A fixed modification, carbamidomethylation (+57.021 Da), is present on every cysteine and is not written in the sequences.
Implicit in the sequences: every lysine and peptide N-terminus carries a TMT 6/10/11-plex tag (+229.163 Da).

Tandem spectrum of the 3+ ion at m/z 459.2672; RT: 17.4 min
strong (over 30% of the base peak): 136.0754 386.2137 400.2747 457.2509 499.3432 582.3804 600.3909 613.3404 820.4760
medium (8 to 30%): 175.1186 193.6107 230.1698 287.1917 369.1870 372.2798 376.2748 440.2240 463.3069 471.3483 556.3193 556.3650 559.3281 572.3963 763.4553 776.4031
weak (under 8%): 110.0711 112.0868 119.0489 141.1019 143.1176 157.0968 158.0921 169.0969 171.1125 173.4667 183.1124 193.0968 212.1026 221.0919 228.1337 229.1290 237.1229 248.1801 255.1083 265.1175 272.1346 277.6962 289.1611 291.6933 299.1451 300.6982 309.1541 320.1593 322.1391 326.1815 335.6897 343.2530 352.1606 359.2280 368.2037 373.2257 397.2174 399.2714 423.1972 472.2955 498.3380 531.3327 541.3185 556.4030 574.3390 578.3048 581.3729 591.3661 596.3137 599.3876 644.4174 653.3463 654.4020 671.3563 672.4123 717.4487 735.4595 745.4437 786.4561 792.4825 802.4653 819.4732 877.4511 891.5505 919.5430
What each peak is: y1 at 175.1186, y2 at 289.1611, y3 at 386.2137, y3(2+) at 193.6107, y4 at 457.2509, y4(2+) at 229.1290, y5 at 556.3193, y6 at 613.3404, y7 at 776.4031, y8 at 877.4511, b1 at 287.1917, b2 at 400.2747, b3 at 499.3432, b4 at 600.3909, b5 at 763.4553, b6 at 820.4760, b7 at 919.5430, y1-17 at 158.0921, y2-17 at 272.1346, y3-18 at 368.2037, y3-17 at 369.1870, y4-17 at 440.2240, y6-17 at 596.3137, b4-18 at 582.3804, b5-18 at 745.4437, b6-18 at 802.4653, a2 at 372.2798, a3 at 471.3483, a4 at 572.3963, a5 at 735.4595, a6 at 792.4825, a7 at 891.5505, int. AP-28 at 141.1019, int. VA-28 at 143.1176, int. GV at 157.0968, int. AP at 169.0969, int. VA at 171.1125, int. YG-28 at 193.0968, int. PN at 212.1026, int. YG at 221.0919, int. GVA at 228.1337, int. TY-28 at 237.1229, int. TY at 265.1175, int. YGV at 320.1593, int. TYG at 322.1391, imm. R-17 at 112.0868, imm. Y at 136.0754, cleaved tag at 230.1698
Call: GIVTYGVAPNR (0.99)
Mass error: -1.8 ppm
Cleavages seen: 10 of 10
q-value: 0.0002
Taxon: Chaetomium thermophilum

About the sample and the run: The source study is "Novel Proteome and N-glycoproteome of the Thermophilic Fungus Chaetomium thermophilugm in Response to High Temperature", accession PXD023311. Species of origin: Thermochaetoides thermophila. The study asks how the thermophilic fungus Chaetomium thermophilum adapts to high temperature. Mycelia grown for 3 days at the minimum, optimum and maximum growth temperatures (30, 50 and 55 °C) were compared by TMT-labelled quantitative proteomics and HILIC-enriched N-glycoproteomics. Experimental condition: strain: CGMCC 3.17990; material: mycelium; medium: CCM medium; time: 3 days growth; temperature: 30, 50 and 55 °C mixed in one TMT set; fraction: 9. Cleaved with trypsin. Precursors were fragmented using HCD; instrument: Q Exactive Plus.